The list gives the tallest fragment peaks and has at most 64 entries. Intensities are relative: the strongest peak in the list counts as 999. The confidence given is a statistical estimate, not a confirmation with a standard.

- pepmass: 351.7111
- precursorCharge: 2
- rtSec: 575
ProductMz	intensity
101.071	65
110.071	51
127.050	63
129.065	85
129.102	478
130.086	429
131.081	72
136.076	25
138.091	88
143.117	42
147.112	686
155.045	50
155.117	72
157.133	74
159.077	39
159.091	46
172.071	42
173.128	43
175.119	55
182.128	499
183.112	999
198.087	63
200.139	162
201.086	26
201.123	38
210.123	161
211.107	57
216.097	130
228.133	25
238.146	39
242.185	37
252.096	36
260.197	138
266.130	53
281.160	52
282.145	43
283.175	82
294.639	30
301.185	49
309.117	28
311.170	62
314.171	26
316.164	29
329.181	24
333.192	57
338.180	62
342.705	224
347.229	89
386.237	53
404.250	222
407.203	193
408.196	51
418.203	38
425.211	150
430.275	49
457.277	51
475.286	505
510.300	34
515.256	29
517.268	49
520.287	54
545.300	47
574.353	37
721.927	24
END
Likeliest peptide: QVAGSLK
Probability correct: 0.99
Mass error: +0.7 ppm; Bonds covered: 6 of 6; Protein: ATP synthase subunit alpha (DASC09_000490, A0AAV5QDC8); Observed mass: 701.408 Da; Order taken from the database: none
Peak identities:
internal SL-H2O: 183.112
y1: 147.112
y5: 475.286
y1-H2O: 129.102
y1-NH3: 130.086
prec-H2O 2+: 342.705
y4: 404.250
a2: 200.139
b2-H2O: 210.123
b5-H2O: 425.211
y2: 260.197
internal AGS: 216.097
y3: 347.229
internal AG: 129.065
a1: 101.071
internal AGS-H2O: 198.087
b4-H2O: 338.180
b2-NH3: 211.107
y4-H2O: 386.237
b3-H2O: 281.160
y5-H2O: 457.277
b3-NH3: 282.145
internal SL-CO: 173.128
y5 2+: 238.146
internal SL: 201.123
y6: 574.353
y2-H2O: 242.185
b2: 228.133
internal AGSL: 329.181

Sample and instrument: Digestion enzyme: trypsin. Fragmentation by HCD; spectra measured on Q Exactive.